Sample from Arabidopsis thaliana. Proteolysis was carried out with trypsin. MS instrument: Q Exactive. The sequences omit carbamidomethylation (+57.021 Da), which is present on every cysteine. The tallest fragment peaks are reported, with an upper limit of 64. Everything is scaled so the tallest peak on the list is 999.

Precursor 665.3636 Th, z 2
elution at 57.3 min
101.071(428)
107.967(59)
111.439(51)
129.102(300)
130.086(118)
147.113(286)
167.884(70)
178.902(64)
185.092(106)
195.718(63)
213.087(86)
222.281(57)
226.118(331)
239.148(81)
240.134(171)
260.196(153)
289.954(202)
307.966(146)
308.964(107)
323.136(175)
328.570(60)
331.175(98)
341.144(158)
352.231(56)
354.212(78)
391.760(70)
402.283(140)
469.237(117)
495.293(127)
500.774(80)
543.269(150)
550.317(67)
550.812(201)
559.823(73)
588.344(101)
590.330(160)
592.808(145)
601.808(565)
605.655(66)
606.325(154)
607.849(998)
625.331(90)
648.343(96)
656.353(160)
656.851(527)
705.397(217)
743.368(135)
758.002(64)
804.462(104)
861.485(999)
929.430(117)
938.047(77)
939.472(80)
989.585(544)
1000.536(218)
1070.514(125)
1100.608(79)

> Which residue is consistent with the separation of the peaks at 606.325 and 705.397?
With a residue mass of 99.068, valine (V) matches the gap of 99.072.

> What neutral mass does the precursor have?
1328.713 Da, from (m/z − 1.00728) × 2.

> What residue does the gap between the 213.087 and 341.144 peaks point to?
Subtraction gives 128.057, which matches the residue mass of glutamine (Q) (128.059).

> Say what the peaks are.
| m/z | ion |
|---|---|
| 147.113 | y1 +K |
| 260.196 | y2 +I |
| 606.325 | y6 |
| 705.397 | y7 +V |
| 804.462 | y8 +V |
| 861.485 | y9 +G |
| 989.585 | y10 +K |
| 495.293 | y10^2 |
| 607.849 | y12^2 +PQ |
| 213.087 | b2 +DP |
| 341.144 | b3 +Q |
| 469.237 | b4 +K |
| 625.331 | b6 +GV |
| 1070.514 | b11 |
| 129.102 | y1-18 |
| 130.086 | y1-17 |
| 1100.608 | y11-17 |
| 550.317 | y11-18^2 |
| 550.812 | y11-17^2 |
| 323.136 | b3-18 |
| 185.092 | a2 |
| 656.353 | p-18^2 |
| 656.851 | p-17^2 |
| 226.118 | internal PQ |
| 354.212 | internal PQK |
| 101.071 | immonium Q |

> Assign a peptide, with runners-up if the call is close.
DPQKGVVTGGMIK
Confidence: 99%

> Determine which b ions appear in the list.
b2, b3, b4, b6 and b11.

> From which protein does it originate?
Protein argonaute 1 (AGO1, O04379), residues 812 to 824 (other genes whose proteins hold it: 2).

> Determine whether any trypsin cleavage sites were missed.
n = 1; after K4.